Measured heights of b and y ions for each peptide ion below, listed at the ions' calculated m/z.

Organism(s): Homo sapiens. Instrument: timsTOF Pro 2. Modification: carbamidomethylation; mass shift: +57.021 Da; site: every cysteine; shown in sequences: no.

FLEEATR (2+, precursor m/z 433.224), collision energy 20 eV
261.160=20 = b2|347.204=30 = y3|390.202=29 = b3|476.246=8 = y4
605.289=100 = y5|718.373=22 = y6

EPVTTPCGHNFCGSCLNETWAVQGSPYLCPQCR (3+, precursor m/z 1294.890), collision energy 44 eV
528.266=43 = b5|560.261=88 = y4|683.306=100 = y11(2+)|720.292=64 = y5
911.922=59 = y15(2+)|979.430=42 = b9|1081.440=95 = b19(2+)|1093.473=27 = b10
1093.492=38 = y8|1174.480=18 = b20(2+)|1180.524=37 = y9|1237.545=32 = y10
1259.533=42 = b22(2+)|1323.562=44 = b23(2+)|1365.604=49 = y11|1395.589=64 = b25(2+)
1395.598=62 = y23(2+)|1464.672=43 = y12|1582.189=20 = b28(2+)

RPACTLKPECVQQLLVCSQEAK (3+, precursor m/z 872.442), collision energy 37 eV
218.150=18 = y2|347.193=18 = y3|462.758=34 = b8(2+)|475.251=12 = y4
485.229=14 = b4|524.279=4 = y9(2+)|527.279=39 = b9(2+)|562.283=34 = y5
586.277=28 = b5|588.308=20 = y10(2+)|607.294=15 = b10(2+)|652.337=23 = y11(2+)
656.829=36 = b11(2+)|699.361=39 = b6|701.872=18 = y12(2+)|720.858=36 = b12(2+)
722.314=100 = y6|784.887=20 = b13(2+)|821.382=44 = y7|827.456=61 = b7
841.429=50 = b14(2+)|894.935=26 = y15(2+)|897.971=45 = b15(2+)|934.466=51 = y8
947.505=49 = b16(2+)|958.982=11 = y16(2+)|1027.521=29 = b17(2+)|1047.550=35 = y9
1053.551=24 = b9|1071.037=20 = b18(2+)|1135.066=17 = b19(2+)|1175.609=13 = y10
1199.587=27 = b20(2+)|1230.108=10 = y21(2+)|1235.106=13 = b21(2+)|1303.667=21 = y11
1312.650=8 = b11|1402.736=8 = y12|1440.709=7 = b12

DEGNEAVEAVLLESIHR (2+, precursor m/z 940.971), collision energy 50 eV
245.077=53 = b2|512.294=32 = y4|545.184=100 = b5|616.221=4 = b6
641.337=38 = y5|715.289=23 = b7|754.421=77 = y6|844.332=49 = b8
867.505=83 = y7|915.369=18 = b9|966.573=33 = y8|1037.610=34 = y9
1127.521=32 = b11|1166.653=24 = y10|1265.721=36 = y11|1336.758=32 = y12
1465.801=36 = y13

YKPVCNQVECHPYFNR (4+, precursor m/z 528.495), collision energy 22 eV
292.166=20 = b2|348.677=42 = y5(2+)|381.684=42 = b6(2+)|417.206=48 = y6(2+)
445.713=34 = b7(2+)|488.287=19 = b4|495.247=26 = b8(2+)|497.222=62 = y7(2+)
561.743=100 = y8(2+)|599.294=20 = y4|611.277=43 = y9(2+)|648.317=10 = b5
675.306=39 = y10(2+)|696.346=50 = y5|732.328=34 = y11(2+)|762.360=23 = b6
833.405=24 = y6|890.419=21 = b7|989.487=15 = b8|993.436=25 = y7
1122.479=30 = y8|1349.606=2 = y10

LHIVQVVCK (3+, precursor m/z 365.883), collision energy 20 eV
251.150=36 = b2|253.144=36 = y4(2+)|296.184=4 = b5(2+)|307.143=57 = y2
364.234=100 = b3|406.212=87 = y3|463.303=56 = b4|505.280=95 = y4
591.361=36 = b5|633.339=29 = y5|690.430=34 = b6|732.407=19 = y6

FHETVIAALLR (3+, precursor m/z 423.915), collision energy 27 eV
285.135=45 = b2|401.287=70 = y3|414.177=66 = b3|472.324=58 = y4
515.225=52 = b4|543.361=100 = y5|614.293=86 = b5|656.445=14 = y6

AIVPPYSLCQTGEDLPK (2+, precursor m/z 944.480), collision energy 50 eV
185.128=100 = b2|357.250=77 = y3|472.277=46 = y4|759.388=100 = y7
1001.512=79 = b9|1247.594=84 = y11